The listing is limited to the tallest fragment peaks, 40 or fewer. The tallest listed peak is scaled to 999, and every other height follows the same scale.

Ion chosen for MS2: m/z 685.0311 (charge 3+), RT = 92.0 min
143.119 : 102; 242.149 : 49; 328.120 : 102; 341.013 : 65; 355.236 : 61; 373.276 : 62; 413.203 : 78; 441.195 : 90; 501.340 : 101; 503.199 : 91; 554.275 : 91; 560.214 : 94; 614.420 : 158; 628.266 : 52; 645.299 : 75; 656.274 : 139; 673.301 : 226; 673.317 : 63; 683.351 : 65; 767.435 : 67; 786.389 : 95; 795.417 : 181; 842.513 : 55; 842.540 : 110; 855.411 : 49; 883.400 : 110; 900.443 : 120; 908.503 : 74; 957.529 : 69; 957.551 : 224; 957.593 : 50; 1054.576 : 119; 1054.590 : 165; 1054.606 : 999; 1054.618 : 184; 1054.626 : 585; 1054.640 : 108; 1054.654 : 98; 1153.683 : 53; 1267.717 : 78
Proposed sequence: AVC(+57.02)DNLLNVPDDILQLLK
P(correct): 99%
Precursor mass error: -10.2 ppm
Matched intensity: 37%
Cleavages seen: 10 of 17
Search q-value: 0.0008
Protein: Dipeptidase 3 (DPEP3, G2HFK4)
Organism: Pan troglodytes
Observed mass: 2052.071 Da
Stretches of unproven order: A1-N5, D12-I13, L16-K18
Interpreted peaks: {"143.119": "a2+", "355.236": "internal-ILQ", "373.276": "y3+", "441.195": "internal-PDDI", "501.340": "y4+", "560.214": "b5+", "614.420": "y5+", "645.299": "a6+", "656.274": "b6-NH3+", "673.301": "b6+", "786.389": "b7+", "842.540": "y7+", "883.400": "b8-NH3+", "957.551": "y8+", "1054.618": "y9+", "1153.683": "y10+", "1267.717": "y11+"}

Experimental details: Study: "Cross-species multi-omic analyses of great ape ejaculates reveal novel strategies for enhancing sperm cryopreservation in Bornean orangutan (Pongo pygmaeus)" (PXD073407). Organisms in this study: Pan troglodytes and Pongo pygmaeus. Conditions of this sample: material: seminal plasma. The digestion used trypsin. MS/MS acquired on Orbitrap Fusion.